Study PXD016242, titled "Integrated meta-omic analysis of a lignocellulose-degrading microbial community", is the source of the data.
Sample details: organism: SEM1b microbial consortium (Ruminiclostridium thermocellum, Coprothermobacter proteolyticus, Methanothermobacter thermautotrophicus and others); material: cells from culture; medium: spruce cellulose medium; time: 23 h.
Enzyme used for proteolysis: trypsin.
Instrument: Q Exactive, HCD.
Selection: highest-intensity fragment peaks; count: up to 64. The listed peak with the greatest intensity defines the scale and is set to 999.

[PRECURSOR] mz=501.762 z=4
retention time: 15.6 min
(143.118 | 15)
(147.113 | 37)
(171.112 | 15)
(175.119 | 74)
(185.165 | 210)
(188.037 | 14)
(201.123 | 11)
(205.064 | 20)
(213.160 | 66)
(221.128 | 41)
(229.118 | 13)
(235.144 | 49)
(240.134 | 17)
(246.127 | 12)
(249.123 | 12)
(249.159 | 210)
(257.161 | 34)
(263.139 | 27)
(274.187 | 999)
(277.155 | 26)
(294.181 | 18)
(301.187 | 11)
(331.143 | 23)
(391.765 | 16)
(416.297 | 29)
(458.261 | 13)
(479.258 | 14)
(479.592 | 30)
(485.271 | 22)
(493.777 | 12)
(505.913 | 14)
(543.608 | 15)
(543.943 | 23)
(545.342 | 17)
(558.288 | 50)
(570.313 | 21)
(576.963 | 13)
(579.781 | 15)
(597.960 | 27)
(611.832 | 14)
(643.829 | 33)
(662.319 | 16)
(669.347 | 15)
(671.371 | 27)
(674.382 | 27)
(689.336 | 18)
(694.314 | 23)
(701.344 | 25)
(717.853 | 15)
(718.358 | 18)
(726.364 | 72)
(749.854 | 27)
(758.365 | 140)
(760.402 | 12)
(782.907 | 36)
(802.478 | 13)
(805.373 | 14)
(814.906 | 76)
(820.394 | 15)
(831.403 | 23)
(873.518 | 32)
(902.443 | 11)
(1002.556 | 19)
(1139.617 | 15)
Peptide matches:
1. IVYINDM(ox)HEAKEEIRK: very high, 99%
Explained intensity: 33% | Bonds covered: 13 of 15 | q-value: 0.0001 | Organism: Acetivibrio thermocellus
Fragment annotation: 147.113 y1; 185.165 a2; 213.160 b2; 416.297 y3; 505.913 y12^3; 543.608 y13^3; 543.943 y13^3+i; 545.342 y4; 570.313 y9^2; 597.960 y14^3; 611.832 y10-CH4SO^2; 643.829 y10^2; 669.347 y11-CH4SO^2; 674.382 y5; 701.344 y11^2; 726.364 y12-CH4SO^2; 749.854 y12-NH3^2; 758.365 y12^2; 782.907 y13-CH4SO^2; 802.478 y6; 814.906 y13^2; 873.518 y7; 1002.556 y8; 1139.617 y9